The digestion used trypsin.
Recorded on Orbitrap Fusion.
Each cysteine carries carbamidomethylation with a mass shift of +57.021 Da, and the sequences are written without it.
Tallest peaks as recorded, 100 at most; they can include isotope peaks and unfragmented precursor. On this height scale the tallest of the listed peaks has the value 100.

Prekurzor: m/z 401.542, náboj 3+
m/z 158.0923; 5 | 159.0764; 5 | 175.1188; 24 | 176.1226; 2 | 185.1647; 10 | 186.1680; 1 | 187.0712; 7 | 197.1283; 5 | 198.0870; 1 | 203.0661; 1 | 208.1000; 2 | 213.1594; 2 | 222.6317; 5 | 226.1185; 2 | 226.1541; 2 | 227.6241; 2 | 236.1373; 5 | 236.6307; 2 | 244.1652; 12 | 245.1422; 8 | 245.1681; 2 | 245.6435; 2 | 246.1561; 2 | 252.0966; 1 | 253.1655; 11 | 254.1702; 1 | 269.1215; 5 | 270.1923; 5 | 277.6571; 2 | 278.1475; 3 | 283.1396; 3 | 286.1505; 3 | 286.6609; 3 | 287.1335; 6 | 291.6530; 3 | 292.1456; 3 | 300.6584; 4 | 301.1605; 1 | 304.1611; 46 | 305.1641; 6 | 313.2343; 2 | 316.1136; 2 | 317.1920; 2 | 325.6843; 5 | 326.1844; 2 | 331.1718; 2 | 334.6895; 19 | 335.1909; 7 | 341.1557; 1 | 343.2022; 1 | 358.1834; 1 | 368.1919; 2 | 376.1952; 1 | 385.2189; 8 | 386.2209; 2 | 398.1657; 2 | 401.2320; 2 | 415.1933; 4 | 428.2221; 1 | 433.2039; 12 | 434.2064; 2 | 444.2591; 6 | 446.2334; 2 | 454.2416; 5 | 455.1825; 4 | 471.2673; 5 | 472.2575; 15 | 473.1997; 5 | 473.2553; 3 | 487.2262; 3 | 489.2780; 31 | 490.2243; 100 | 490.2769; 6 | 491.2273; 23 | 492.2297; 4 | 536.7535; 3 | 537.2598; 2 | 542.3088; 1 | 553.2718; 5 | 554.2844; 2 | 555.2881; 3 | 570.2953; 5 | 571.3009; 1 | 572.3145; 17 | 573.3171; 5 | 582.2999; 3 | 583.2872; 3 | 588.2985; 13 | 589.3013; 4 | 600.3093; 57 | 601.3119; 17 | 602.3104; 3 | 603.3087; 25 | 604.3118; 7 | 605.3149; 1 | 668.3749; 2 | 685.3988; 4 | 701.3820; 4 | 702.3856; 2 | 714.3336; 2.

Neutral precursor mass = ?
Neutral mass = 3 × (m/z − 1.00728) = 1201.604 Da.

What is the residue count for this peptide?
A total of 10 residues.

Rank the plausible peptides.
1. LRDSQLGEER [firm]

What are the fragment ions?
y1	175.1188
y2	304.1611
y3	433.2039
y4	490.2243
y5	603.3087
b2	270.1923
b3	385.2189
b4 2+	236.6307
b5	600.3093
b5 2+	300.6584
y1-NH3	158.0923
y2-H2O	286.1505
y2-NH3	287.1335
y3-H2O	415.1933
y3-H2O 2+	208.1000
y4-NH3	473.1997
y9-NH3 2+	536.7535
b2-NH3	253.1655
b3-NH3	368.1919
b4-H2O	454.2416
b4-H2O 2+	227.6241
b5-H2O	582.2999
b5-NH3	583.2872
b5-H2O 2+	291.6530
b5-NH3 2+	292.1456
a5	572.3145
internal GE-CO	159.0764
internal GE	187.0712
internal DS	203.0661
internal GEE	316.1136
internal RDSQ	487.2262
y1 13C	176.1226
b2-NH3 13C	254.1702
b5 2+ 13C	301.1605
y2 13C	305.1641
b3 13C	386.2209
y3 13C	434.2064
y4 13C	491.2273
y4 13C2	492.2297
y9-NH3 2+ 13C	537.2598
a5 13C	573.3171
b5 13C	601.3119
b5 13C2	602.3104
y5 13C	604.3118
y5 13C2	605.3149

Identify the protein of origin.
ATPase, AAA family (SPO2512, Q5LQH8, Ruegeria pomeroyi), residues 80 to 89.

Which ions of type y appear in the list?
y1, y2, y3, y4 and y5.